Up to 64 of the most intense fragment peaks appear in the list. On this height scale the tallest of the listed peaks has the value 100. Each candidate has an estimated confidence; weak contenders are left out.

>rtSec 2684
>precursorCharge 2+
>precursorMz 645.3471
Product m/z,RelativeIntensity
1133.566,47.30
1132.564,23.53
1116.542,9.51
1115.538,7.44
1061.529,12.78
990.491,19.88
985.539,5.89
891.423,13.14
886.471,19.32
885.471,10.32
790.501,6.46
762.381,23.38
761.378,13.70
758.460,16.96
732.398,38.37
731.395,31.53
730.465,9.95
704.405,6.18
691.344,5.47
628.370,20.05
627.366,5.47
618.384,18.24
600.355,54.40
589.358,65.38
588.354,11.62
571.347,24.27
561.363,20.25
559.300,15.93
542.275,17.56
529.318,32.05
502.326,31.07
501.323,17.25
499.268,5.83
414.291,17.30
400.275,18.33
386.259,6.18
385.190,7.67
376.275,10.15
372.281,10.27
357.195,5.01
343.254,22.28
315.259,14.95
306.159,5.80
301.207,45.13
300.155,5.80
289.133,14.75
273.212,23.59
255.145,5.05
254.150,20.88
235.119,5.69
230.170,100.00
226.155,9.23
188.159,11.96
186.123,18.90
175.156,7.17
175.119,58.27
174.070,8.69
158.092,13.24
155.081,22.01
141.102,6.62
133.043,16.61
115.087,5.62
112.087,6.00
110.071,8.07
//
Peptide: [TMT6plex]-AVEAMPGVMR (99%)
PTMs: a TMT 6/10/11-plex tag on the N-terminus; Monoisotopic mass: 1288.6835 Da; Precursor mass error: -2.9 ppm; Explained intensity: 44%; Bond coverage: 8 of 9; Observed mass: 1288.680 Da
Assigned peaks:
ion	m/z
whole tag	230.170
y1	175.119
b4	600.355
b1	301.207
b3	529.318
b5	731.395
a1	273.212
int(PGV)	254.150
b2	400.275
y5-NH3	542.275
a3	501.323
y5	559.300
y2-NH3	289.133
y7	761.378
y1-NH3	158.092
b7	885.471
a2	372.281
int(MPGV)	385.190
Imm-R-NH3	112.087
int(VEA)	300.155
y2	306.159

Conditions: Cleaved with trypsin.